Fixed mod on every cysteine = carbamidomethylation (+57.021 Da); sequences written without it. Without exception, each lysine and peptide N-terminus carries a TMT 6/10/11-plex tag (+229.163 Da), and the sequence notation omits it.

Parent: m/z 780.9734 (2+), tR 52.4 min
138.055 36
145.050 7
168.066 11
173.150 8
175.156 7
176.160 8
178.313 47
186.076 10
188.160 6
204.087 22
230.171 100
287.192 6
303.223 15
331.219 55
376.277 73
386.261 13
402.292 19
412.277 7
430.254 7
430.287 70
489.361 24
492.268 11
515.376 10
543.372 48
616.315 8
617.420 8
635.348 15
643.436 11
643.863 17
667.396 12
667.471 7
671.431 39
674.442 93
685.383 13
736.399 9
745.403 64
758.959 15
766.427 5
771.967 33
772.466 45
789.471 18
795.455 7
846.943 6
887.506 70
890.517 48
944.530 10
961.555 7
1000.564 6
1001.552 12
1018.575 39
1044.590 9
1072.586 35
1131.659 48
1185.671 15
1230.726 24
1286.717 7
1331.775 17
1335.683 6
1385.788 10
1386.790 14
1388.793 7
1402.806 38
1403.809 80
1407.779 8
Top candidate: TVLQTDGQLK
Confidence: 99%
PTMs: only the fixed ones | Chemical formula: C63[13C]8H123N15[15N]2O21 | Calculated monoisotopic mass: 1559.9289 Da | Share of listed intensity explained: 63% | Cleavages seen: 9 of 9 | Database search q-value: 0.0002 | Observed mass: 1559.932 Da
Explained peaks:
138.055 36 ?
145.050 7 ?
168.066 11 ?
173.150 8 ?
175.156 7 ?
176.160 8 ?
178.313 47 ?
186.076 10 ?
188.160 6 ?
204.087 22 ?
230.171 100 whole tag
287.192 6 ?
303.223 15 a1
331.219 55 b1
376.277 73 y1
386.261 13 ?
402.292 19 a2
412.277 7 b2-H2O
430.254 7 ?
430.287 70 b2
489.361 24 y2
492.268 11 ?
515.376 10 a3
543.372 48 b3
616.315 8 ?
617.420 8 y3
635.348 15 ?
643.436 11 a4
643.863 17 ?
667.396 12 ?
667.471 7 ?
671.431 39 b4
674.442 93 y4
685.383 13 ?
736.399 9 ?
745.403 64 ?
758.959 15 ?
766.427 5 ?
771.967 33 p-H2O++
772.466 45 p-H2O++ isotope
789.471 18 y5
795.455 7 ?
846.943 6 ?
887.506 70 b6
890.517 48 y6
944.530 10 b7
961.555 7 ?
1000.564 6 y7-H2O
1001.552 12 y7-NH3
1018.575 39 y7
1044.590 9 a8
1072.586 35 b8
1131.659 48 y8
1185.671 15 b9
1230.726 24 y9
1286.717 7 ?
1331.775 17 ?
1335.683 6 ?
1385.788 10 ?
1386.790 14 ?
1388.793 7 ?
1402.806 38 ?
1403.809 80 ?
1407.779 8 ?

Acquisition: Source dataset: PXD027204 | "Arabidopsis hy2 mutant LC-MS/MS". Origin (species): Arabidopsis thaliana. Experimental condition: strain: Col-4; material: seedlings; genotype: wild type; medium: half-strength Murashige and Skoog, 1% sucrose, agar; fraction: 5. The digestion used trypsin. These are HCD spectra acquired on Orbitrap Fusion Lumos.